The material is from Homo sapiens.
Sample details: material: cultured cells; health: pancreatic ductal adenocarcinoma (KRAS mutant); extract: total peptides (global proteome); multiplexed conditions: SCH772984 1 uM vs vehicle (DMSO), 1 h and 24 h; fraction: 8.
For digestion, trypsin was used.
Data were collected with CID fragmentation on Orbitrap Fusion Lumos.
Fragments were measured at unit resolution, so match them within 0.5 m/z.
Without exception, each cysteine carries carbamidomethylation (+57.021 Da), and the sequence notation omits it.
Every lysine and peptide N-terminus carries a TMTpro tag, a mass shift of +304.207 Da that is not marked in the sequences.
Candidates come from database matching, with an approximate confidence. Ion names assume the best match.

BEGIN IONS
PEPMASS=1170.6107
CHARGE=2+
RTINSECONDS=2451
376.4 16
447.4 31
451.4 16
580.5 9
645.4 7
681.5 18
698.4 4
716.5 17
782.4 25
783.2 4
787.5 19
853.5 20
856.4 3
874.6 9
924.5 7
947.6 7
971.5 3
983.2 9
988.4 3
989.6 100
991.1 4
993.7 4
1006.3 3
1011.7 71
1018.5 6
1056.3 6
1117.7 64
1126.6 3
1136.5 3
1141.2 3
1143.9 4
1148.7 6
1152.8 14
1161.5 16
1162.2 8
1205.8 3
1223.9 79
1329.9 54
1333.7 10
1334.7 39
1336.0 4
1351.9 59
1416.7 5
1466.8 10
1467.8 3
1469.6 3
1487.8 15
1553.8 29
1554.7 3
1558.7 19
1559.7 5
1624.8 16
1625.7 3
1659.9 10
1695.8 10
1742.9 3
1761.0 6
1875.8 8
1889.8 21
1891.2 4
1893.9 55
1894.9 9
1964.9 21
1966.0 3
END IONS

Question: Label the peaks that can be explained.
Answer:
451.4,y1 +K
580.5,y2 +E
681.5,y3 +T
782.4,y4 +T
853.5,y5 +A
924.5,y6 +A
1011.7,y7 +S
1126.6,y8 +D
1223.9,y9 +P
1351.9,y10 +Q
1466.8,y11 +D
1553.8,y12 +S
1624.8,y13 +A
1695.8,y14 +A
1893.9,y16 +PT
947.6,y16^2
1964.9,y17 +A
983.2,y17^2
376.4,b1 +A
447.4,b2 +A
645.4,b4 +PT
716.5,b5 +A
787.5,b6 +A
874.6,b7 +S
989.6,b8 +D
1117.7,b9 +Q
1329.9,b11 +PD
1416.7,b12 +S
1487.8,b13 +A
1558.7,b14 +A
1659.9,b15 +T
1761.0,b16 +T
1889.8,b17 +E
993.7,y7-H2O
1205.8,y9-H2O
1333.7,y10-H2O
1334.7,y10-NH3
1875.8,y16-H2O
698.4,b5-H2O
856.4,b7-H2O
971.5,b8-H2O
1469.6,b13-H2O
1742.9,b16-H2O
1161.5,p-H2O^2
783.2,y4 iso1
1467.8,y11 iso1
1554.7,y12 iso1
1559.7,b14 iso1
1625.7,y13 iso1
1894.9,y16 iso1
1966.0,y17 iso1

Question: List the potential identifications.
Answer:
  AAPTAASDQPDSAATTEK [0.99]

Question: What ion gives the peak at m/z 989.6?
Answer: m/z 989.6 is labelled b8, which refers to the first 8 residues (AAPTAASD), charge 1+.